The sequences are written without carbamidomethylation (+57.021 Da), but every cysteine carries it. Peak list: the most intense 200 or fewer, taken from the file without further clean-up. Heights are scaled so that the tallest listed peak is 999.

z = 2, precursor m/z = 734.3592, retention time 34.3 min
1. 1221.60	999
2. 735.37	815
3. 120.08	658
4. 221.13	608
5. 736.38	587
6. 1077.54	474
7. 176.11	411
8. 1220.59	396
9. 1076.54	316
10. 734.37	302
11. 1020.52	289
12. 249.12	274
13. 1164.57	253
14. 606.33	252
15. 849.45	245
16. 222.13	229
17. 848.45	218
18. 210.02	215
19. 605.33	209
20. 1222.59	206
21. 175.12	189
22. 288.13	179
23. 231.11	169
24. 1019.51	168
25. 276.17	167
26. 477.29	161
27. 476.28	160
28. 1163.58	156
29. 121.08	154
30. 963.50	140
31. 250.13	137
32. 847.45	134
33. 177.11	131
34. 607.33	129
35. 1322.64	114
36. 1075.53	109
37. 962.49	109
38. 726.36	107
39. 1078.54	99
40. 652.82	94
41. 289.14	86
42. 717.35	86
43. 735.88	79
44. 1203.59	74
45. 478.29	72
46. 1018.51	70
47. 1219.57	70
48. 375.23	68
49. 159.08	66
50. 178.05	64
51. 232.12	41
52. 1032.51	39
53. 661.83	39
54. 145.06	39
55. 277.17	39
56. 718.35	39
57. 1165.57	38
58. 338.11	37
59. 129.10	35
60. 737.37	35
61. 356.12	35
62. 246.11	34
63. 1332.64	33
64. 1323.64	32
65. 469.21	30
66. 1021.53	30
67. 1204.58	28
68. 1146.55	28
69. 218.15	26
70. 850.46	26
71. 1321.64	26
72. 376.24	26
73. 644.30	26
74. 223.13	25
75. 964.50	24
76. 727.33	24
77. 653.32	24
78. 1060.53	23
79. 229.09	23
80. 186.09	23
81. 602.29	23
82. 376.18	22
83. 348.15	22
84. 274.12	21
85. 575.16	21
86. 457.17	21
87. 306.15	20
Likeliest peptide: FTGSGGNLEETVTR (0.99)
PTMs: none | Calculated mass: 1466.7001 Da | Cleavages seen: 10 of 13 | Precursor neutral mass: 1466.704 Da | Stretches of unproven order: F1-T2, G6-N7, L8-E9
Fragment ions:
  120.08 immonium F
  221.13 a2
  249.12 b2
  222.13 a2 iso1
  605.33 y5
  175.12 y1
  288.13 b3-H2O
  231.11 b2-H2O
  276.17 y2
  476.28 y4
  121.08 immonium F iso1
  847.45 y7
  1075.53 y10
  1018.51 y9
  375.23 y3
  232.12 b2-H2O iso1
  277.17 y2 iso1
  246.11 internal TGS
  376.24 y3 iso1
  223.13 a2 iso2
  229.09 internal GGN
  306.15 b3

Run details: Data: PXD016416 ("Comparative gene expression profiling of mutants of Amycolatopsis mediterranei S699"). The sample derives from Amycolatopsis mediterranei S699. The sample: material: cells. Peptides were produced with trypsin as the protease. Data were collected on Q Exactive.